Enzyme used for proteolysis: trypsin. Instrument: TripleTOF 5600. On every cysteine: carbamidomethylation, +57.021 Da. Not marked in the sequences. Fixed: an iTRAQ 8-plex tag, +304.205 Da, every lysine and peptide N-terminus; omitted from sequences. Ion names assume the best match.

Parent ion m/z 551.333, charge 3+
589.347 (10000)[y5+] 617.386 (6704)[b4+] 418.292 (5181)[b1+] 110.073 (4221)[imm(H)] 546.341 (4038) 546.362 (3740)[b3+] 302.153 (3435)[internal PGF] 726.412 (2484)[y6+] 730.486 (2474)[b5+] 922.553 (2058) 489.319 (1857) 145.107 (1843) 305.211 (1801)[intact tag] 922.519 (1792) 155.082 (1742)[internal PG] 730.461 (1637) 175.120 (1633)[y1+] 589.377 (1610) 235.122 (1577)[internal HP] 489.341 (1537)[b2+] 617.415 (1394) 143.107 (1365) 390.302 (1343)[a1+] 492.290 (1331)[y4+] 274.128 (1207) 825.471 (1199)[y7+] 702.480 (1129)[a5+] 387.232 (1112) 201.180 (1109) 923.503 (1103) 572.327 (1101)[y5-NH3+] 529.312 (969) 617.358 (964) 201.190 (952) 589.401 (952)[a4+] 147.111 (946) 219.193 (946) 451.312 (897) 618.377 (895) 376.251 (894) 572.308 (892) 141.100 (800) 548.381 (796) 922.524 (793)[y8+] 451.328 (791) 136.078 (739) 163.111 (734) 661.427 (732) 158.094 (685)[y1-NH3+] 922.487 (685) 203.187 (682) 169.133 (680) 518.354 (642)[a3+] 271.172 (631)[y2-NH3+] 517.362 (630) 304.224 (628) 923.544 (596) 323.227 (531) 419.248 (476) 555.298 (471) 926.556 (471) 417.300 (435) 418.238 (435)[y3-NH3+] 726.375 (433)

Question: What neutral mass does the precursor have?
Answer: 1650.977 Da, found by subtracting 1.00728 from the m/z and multiplying the difference by 3.

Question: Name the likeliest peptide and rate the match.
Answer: LAGAIPVHPGFLR
Match probability: 0.99